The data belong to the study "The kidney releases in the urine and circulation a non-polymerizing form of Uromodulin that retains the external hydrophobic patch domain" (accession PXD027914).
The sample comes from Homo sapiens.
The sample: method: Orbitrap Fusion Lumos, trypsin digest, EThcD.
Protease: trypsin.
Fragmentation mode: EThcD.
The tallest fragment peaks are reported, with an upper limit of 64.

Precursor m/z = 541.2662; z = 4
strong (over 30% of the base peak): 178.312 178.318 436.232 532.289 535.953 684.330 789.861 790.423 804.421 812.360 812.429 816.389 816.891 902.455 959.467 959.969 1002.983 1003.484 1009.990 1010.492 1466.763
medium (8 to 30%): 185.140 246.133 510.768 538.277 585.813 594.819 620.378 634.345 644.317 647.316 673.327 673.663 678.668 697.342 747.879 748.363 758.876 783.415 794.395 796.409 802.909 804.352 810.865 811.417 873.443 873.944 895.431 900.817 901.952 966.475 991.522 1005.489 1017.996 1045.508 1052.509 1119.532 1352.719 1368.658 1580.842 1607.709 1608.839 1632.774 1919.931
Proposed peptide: GASIWDTFTHHPLAPPGDSR - 99%
Modifications: none; Chemical formula: C97H140N28O29; Calculated monoisotopic mass: 2161.0341 Da; Precursor mass error: +0.7 ppm; Matched intensity: 36%; Cleavages seen: 11 of 19; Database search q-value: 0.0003; Source protein: Klotho (KL, Q9UEF7); Residues: 86-105; Protein's organism: Homo sapiens; Neutral mass: 2161.036 Da
Fragment annotation:
c19^2+i 1003.484
c19^2 1002.983
y8 812.429
c18^2+i 959.969
c5 532.289
c18^2 959.467
c12^2 684.330
c17^2+i 902.455
z14^2 758.876
z8 796.409
z15+H 1632.774
c6 647.316
c16^2+i 873.944
c17^2 901.952
z18^3+i 673.663
c7 748.363
c16^2 873.443
y18^3 678.668
z18^3 673.327
c8 895.431
z2 246.133
z17^3 644.317